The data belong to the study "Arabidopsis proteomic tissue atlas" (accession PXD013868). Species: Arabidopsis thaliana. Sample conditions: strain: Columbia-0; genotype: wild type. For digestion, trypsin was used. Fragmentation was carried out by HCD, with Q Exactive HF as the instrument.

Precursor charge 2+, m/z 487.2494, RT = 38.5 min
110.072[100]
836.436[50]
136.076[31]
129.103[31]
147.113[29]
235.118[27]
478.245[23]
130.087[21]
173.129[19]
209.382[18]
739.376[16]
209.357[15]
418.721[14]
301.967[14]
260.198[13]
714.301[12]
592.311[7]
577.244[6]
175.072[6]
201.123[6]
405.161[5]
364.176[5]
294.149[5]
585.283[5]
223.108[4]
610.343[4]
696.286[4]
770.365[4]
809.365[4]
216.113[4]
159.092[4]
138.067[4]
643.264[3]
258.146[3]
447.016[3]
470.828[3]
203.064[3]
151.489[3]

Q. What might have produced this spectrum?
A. HPFC[+57.0215]TALK
Confidence: almost certain

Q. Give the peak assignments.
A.
* 147.113 = y1
* 260.198 = y2
* 592.311 = y5
* 739.376 = y6
* 836.436 = y7
* 418.721 = y7 2+
* 235.118 = b2
* 643.264 = b5
* 714.301 = b6
* 129.103 = y1-H2O
* 130.087 = y1-NH3
* 364.176 = b3-H2O
* 696.286 = b6-H2O
* 809.365 = b7-H2O
* 478.245 = precursor-H2O 2+
* 405.161 = internal-PFC[+57.0215]
* 577.244 = internal-PFC[+57.0215]TA
* 110.072 = H immonium

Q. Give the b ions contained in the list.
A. b2, b5 and b6.

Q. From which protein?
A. NADH dehydrogenase [ubiquinone] iron-sulfur protein 1, mitochondrial (EMB1467, Q9FGI6), residues 500 to 507; the same sequence is also encoded elsewhere (other genes: 5).

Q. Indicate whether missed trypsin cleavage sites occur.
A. No.

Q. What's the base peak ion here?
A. The identity of the m/z 110.072 peak is H immonium: the immonium ion of histidine.